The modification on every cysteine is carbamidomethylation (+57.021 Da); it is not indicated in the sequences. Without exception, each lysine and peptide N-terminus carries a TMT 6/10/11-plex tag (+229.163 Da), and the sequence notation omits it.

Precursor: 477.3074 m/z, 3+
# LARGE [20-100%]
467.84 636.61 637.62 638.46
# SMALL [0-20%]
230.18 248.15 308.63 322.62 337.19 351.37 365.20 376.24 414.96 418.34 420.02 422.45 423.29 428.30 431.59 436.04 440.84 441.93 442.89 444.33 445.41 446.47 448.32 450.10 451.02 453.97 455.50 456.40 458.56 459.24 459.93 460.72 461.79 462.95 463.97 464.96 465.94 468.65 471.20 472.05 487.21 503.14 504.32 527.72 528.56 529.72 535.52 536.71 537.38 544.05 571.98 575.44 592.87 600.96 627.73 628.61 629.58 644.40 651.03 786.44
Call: GKGPGAQK
Estimated probability: 90%
Elemental formula: C55[13C]12H115N14[15N]3O16 | Theoretical neutral mass: 1428.9021 Da | Precursor error: -1.2 ppm | Matched intensity: 6% | Bond coverage: 4 of 7 | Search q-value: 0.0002 | Taxon: Homo sapiens | Observed mass: 1428.900 Da | Residues whose order the peaks leave open: G1-K2, G3-G5
Annotated peaks: 463.97 is b6++, 376.24 is y1, 504.32 is y2, 575.44 is y3, 786.44 is y6, 644.40 is b2

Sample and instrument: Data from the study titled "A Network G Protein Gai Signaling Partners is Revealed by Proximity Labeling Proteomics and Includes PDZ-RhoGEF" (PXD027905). Source organism: Homo sapiens. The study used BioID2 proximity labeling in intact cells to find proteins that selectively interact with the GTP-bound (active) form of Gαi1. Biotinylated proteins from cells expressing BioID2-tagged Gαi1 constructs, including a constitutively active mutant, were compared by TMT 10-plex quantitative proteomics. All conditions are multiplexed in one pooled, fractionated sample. The enzyme used for digestion was trypsin. The measurements used Orbitrap Fusion as the mass spectrometer and CID for fragmentation. Fragment masses are of low resolution, good to about 0.5 m/z.